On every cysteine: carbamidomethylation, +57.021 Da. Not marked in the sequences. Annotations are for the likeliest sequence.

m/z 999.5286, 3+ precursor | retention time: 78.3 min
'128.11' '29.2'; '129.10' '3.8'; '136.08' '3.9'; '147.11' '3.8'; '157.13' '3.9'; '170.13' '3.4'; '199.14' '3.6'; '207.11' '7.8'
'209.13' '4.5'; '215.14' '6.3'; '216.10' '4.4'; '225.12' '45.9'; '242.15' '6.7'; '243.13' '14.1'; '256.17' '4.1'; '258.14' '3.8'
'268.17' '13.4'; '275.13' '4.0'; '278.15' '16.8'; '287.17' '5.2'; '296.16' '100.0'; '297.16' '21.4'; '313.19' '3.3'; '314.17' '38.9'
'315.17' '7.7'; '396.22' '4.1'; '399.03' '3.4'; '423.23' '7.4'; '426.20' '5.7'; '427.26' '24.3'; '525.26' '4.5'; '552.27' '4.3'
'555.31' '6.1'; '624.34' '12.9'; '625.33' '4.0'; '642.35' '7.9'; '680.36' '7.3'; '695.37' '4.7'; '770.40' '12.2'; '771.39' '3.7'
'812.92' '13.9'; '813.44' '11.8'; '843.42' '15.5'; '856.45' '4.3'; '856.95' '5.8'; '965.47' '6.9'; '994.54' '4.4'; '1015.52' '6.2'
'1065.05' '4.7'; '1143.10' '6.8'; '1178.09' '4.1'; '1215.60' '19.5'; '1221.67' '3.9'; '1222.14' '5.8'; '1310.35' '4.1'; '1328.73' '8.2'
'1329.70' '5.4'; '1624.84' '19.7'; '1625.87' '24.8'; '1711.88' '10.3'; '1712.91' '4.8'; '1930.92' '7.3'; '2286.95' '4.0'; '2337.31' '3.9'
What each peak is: 296.16 -> b(3)-18; 225.12 -> b(2)-18; 314.17 -> b(3); 128.11 -> a(1); 427.26 -> b(4); 1624.84 -> y(14); 1215.60 -> y(10); 843.42 -> y(6); 243.13 -> b(2); 812.92 -> y(14)^2; 624.34 -> b(6)-18; 770.40 -> b(8); 1711.88 -> y(15); 1328.73 -> y(11); 642.35 -> b(6); 315.17 -> internal SAGV; 423.23 -> y(3); 680.36 -> y(5); 965.47 -> y(17)^2; 242.15 -> internal LQ; 215.14 -> a(2); 555.31 -> b(5); 856.95 -> y(15)^2 13C; 695.37 -> b(7)-18; 216.10 -> internal QS; 552.27 -> y(4); 856.45 -> y(15)^2; 256.17 -> internal GVV; 136.08 -> Imm-Y; 129.10 -> y(1)-18; 258.14 -> y(2)-18; 147.11 -> y(1); 199.14 -> internal VV; 313.19 -> internal ALQ
Peptide: [Acetyl]-ISALQSAGVVVSMSPAQLGTTIYKEFEK
Match confidence: highly likely, 90%
Molecular formula: C134H218N32O43S
Calculated mass: 2995.5576 Da
Explained intensity: 69%
Bonds covered: 16 of 27
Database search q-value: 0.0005
Species: Homo sapiens

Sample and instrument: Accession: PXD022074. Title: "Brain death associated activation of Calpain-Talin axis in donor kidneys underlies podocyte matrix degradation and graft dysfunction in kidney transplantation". The sample comes from Homo sapiens. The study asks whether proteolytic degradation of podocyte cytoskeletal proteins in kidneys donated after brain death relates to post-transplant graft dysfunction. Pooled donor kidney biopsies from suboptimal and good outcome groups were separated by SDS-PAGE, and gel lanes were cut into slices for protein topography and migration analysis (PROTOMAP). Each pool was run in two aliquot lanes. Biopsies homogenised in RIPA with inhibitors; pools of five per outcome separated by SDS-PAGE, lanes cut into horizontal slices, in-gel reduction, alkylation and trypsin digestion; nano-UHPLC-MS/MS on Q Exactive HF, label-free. Experimental condition: run type: fraction series; material: kidney cortex biopsy, pooled; fraction: gel slice 17. For digestion, trypsin was used. Measured on Q Exactive HF.